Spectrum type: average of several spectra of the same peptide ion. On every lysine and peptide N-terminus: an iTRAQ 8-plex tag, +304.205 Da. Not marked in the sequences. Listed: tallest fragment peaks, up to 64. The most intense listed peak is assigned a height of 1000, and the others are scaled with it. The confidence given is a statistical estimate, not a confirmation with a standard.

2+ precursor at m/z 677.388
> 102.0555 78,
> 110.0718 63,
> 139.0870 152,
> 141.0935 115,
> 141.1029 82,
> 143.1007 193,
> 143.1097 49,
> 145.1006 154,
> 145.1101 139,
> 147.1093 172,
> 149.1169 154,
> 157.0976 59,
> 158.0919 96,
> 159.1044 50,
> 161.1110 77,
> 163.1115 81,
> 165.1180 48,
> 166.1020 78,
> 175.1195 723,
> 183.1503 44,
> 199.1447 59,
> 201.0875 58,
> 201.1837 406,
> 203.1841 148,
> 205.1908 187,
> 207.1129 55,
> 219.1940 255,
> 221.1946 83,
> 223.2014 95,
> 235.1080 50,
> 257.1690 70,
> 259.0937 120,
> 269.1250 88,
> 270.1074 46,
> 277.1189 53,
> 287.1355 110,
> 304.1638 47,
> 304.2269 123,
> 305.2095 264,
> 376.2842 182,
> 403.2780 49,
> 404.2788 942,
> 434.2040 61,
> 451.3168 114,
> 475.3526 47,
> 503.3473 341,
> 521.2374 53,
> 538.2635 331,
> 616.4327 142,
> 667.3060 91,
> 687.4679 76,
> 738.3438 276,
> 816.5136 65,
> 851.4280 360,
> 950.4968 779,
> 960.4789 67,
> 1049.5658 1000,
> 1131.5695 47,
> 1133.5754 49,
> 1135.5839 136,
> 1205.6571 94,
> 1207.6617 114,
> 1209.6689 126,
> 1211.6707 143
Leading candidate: VVIAESFER, secure, 99%
Mods: only the fixed ones; Chemical formula: C54[13C]7H100N15[15N]O18; Calculated mass: 1352.7607 Da; Matched intensity: 50%; Protein match: Aconitate hydratase A (acnA, P25516); Order taken from the database: S6-F7
Peaks accounted for:
175.1195 → y1
304.1638 → y2
538.2635 → y4
667.3060 → y5
738.3438 → y6
851.4280 → y7
950.4968 → y8
404.2788 → b1
503.3473 → b2
616.4327 → b3
687.4679 → b4
816.5136 → b5
158.0919 → y1-NH3
287.1355 → y2-NH3
434.2040 → y3-NH3
521.2374 → y4-NH3
376.2842 → a1
475.3526 → a2
201.0875 → internal AE
207.1129 → internal SF-CO
235.1080 → internal SF
277.1189 → internal FE
102.0555 → immonium E
305.2095 → intact tag

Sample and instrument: Sample source (organism): Escherichia coli. The data were collected using HCD fragmentation.